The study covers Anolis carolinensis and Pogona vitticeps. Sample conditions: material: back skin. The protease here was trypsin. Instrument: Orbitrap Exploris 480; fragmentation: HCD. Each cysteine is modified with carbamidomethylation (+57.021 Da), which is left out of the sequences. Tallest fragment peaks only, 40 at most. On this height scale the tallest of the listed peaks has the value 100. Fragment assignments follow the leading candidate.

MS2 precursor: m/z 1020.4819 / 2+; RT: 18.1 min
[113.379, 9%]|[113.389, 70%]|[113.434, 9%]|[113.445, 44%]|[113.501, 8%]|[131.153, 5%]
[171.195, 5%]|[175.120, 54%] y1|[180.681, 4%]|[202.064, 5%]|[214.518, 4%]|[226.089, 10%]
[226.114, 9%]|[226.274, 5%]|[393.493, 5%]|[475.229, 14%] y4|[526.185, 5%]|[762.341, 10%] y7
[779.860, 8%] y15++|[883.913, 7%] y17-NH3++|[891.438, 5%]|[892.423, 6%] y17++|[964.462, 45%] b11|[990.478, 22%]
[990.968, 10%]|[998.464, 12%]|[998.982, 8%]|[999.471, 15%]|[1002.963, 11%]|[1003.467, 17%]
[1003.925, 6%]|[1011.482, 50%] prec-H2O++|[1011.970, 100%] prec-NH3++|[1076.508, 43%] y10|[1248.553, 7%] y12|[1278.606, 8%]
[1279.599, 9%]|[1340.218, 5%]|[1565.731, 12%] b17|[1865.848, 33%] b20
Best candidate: GAAGPQGPRGDKGETGEQGDR
Certainty: high
Modifications: none
Formula: C80H130N30O33
Share of listed intensity explained: 54%
Source protein: Collagen alpha-1(I) chain isoform X1 (COL1A1, A0A6J0TM70)
Measured neutral mass: 2038.949 Da
Order not shown by the fragments: G1-G4, P5-Q6, G7-R9, G10-D11, K12-E14, T15-E17, Q18-D20